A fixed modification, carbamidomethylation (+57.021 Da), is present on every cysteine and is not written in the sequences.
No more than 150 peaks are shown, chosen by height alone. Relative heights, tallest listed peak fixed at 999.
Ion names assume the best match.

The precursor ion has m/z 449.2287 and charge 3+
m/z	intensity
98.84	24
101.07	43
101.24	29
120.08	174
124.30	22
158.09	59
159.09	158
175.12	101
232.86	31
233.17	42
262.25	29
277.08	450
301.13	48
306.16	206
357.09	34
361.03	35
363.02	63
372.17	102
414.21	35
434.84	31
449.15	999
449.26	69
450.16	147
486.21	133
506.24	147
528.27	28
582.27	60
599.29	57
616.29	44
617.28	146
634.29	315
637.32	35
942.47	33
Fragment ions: 175.12 is y1 | 306.16 is y2 | 506.24 is y4 | 634.29 is y5 | 372.17 is b3 | 486.21 is b4 | 599.29 is b5 | 616.29 is y5-H2O | 617.28 is y5-NH3 | 582.27 is b5-NH3 | 158.09 is a2 | 301.13 is int WN | 414.21 is int WNI | 101.07 is Q immonium | 159.09 is W immonium
Rank 1: NAWNIIQAEMR
Est. probability: 0.99
Formula: C58H92N18O17S
Monoisotopic mass: 1344.6609 Da
Precursor mass error: +2.5 ppm
Bonds covered: 7 of 10
From protein: Tetraspanin-9 (Tspan9, Q8BJU2)
Species: Mus musculus
Observed mass: 1344.664 Da
Stretches of unproven order: N1-W3, A8-E9

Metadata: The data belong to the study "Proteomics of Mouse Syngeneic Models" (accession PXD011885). Origin (species): Mus musculus. Ten commonly used mouse syngeneic tumor models were characterised by proteomics, alongside genomics and transcriptomics, to compare them with human tumors for immuno-oncology model selection. Cells grown in vitro and tumors grown in immunocompetent strain-matched mice were split into membrane-enriched and soluble fractions. These runs are membrane fractions, one per model. Sample conditions: strain: LLCsr; tumor type: lung cancer; extract: membrane-enriched fraction. The proteins had been digested by trypsin. Spectra were acquired by HCD fragmentation; the instrument was Q Exactive.